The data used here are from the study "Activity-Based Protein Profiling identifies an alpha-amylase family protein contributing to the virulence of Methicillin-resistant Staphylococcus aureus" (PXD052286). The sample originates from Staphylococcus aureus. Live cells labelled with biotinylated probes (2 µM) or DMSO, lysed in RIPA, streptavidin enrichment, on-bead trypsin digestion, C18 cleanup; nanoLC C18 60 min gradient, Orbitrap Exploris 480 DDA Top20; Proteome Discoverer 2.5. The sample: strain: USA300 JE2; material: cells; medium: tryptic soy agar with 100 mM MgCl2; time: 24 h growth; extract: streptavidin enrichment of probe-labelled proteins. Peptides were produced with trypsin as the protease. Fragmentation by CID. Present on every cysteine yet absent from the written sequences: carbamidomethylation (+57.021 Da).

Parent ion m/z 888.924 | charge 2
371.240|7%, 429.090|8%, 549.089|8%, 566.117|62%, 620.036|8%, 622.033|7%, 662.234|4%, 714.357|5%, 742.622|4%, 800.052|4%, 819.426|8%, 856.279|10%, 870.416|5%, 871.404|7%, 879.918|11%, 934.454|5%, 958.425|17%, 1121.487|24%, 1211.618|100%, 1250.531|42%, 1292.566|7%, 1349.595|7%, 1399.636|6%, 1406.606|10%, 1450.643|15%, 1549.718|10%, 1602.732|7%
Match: VQVTVEYDENDNPVR [0.99]
Monoisotopic mass: 1775.8326 Da
Share of listed intensity explained: 43%
Bonds covered: 11 of 14
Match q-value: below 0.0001
Neutral mass: 1775.833 Da
Peak identities:
y(3): 371.240
y(6): 714.357
b(7): 819.426
parent-H2O++: 879.918
b(8): 934.454
y(8): 958.425
y(9): 1121.487
y(10): 1250.531
b(11): 1292.566
y(11): 1349.595
b(12): 1406.606
y(12): 1450.643
y(13): 1549.718
b(14): 1602.732